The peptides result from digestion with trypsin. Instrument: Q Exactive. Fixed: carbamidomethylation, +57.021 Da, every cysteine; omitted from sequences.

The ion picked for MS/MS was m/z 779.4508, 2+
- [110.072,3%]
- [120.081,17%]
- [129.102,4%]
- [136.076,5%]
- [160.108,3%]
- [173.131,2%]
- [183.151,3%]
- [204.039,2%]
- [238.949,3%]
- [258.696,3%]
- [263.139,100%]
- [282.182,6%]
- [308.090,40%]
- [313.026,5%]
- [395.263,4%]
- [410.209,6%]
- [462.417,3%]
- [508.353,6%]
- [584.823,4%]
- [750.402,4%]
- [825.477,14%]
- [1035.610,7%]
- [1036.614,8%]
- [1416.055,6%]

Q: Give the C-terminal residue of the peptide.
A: Phenylalanine [F].

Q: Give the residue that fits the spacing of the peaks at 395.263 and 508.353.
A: It works out to 113.090, which fits leucine or isoleucine (L/I) (residue mass 113.084).

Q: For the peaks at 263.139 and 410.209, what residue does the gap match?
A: Gap of 147.070 observed, consistent with residue mass 147.068 for phenylalanine (F).

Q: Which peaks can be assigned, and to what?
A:
Imm-F 120.081
a2 183.151
y2 263.139
b3 282.182
b4 395.263
y3 410.209
b5 508.353
b8 825.477
b10 1035.610
b10 iso1 1036.614

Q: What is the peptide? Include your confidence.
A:
  IPALITSEPILFPF (0.99)

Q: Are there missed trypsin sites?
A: No site was missed.

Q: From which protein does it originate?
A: Salivary anticoagulant protein P23 (F6KSY2, Ixodes scapularis), residues 36 to 49 (other genes whose proteins hold it: 3).